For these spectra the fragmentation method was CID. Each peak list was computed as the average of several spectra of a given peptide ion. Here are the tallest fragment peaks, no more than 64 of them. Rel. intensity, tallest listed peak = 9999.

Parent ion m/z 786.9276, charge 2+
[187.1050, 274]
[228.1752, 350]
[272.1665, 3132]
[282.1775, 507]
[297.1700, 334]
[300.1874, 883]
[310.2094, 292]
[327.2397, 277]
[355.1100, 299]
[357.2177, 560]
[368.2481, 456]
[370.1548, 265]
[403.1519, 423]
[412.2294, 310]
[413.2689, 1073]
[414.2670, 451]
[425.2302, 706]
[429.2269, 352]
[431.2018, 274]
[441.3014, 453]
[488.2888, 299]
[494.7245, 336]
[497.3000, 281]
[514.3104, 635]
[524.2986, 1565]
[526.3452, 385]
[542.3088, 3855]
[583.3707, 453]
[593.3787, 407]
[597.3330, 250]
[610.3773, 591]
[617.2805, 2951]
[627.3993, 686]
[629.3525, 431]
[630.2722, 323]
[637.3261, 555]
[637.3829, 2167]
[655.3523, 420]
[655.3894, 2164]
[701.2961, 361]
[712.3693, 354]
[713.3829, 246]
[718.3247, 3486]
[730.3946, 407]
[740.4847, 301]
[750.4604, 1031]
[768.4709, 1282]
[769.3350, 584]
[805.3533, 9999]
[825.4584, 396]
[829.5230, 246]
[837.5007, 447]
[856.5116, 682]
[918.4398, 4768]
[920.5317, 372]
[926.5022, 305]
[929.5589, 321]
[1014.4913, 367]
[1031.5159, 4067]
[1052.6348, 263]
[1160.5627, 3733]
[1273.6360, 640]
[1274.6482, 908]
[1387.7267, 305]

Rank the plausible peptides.
SVLLELISTETDPR (prob. 0.99)

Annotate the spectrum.
187.1050 -> b_2, 272.1665 -> y_2, 282.1775 -> b_3-H2O, 300.1874 -> b_3, 413.2689 -> b_4, 414.2670 -> b_4 M+1, 431.2018 -> internal ISTE, 514.3104 -> a_5, 524.2986 -> b_5-H2O, 542.3088 -> b_5, 617.2805 -> y_5, 627.3993 -> a_6, 637.3261 -> y_11²⁺, 637.3829 -> b_6-H2O, 655.3894 -> b_6, 701.2961 -> y_6-NH3, 718.3247 -> y_6, 740.4847 -> a_7, 750.4604 -> b_7-H2O, 768.4709 -> b_7, 805.3533 -> y_7, 837.5007 -> b_8-H2O, 918.4398 -> y_8, 1014.4913 -> y_9-NH3, 1031.5159 -> y_9, 1160.5627 -> y_10, 1273.6360 -> y_11, 1274.6482 -> y_11 M+1

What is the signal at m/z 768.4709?
The peak at m/z 768.4709 belongs to b_7, i.e. the first 7 residues (SVLLELI), charge 1+.

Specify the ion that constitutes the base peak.
You are looking at y_7 at m/z 805.3533, which corresponds to the last 7 residues (STETDPR), charge 1+.

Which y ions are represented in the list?
y2, y5, y6, y7, y8, y9, y10 and y11.

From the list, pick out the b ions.
b2, b3, b4, b5, b6 and b7.